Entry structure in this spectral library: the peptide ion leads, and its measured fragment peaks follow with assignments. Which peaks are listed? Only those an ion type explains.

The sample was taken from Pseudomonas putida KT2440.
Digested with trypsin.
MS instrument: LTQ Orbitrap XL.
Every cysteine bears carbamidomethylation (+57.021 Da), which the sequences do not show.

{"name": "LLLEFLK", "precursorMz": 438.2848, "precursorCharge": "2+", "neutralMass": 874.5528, "ions": [[84.0450,2,"imm(E-H2O)"],[86.0971,100,"imm(L/I)"],[102.0554,10,"imm(E)"],[120.0812,4,"imm(F)"],[129.1020,2,"y1-H2O"],[199.1807,41,"a2"],[227.1754,9,"b2"],[243.1339,8,"internal LE"],[260.1965,3,"y2"],[390.2014,5,"internal LEF"],[407.2617,2,"y3"],[649.3903,21,"y5"],[762.4689,8,"y6"]]}
Posterior probability: 98%

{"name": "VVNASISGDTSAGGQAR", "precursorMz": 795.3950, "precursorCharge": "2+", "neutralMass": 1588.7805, "ions": [[171.1487,14,"a2"],[186.0870,5,"internal NA"],[313.1860,20,"b3"],[384.2195,5,"b4"],[453.2452,20,"b5-H2O"],[646.3304,5,"y7"],[747.3726,20,"y8"],[919.4243,38,"y10"],[1006.4511,100,"y11"],[1119.5372,28,"y12"],[1206.5681,33,"y13"],[1277.5897,4,"y14"],[1391.6284,2,"y15"]]}
Posterior probability: 99%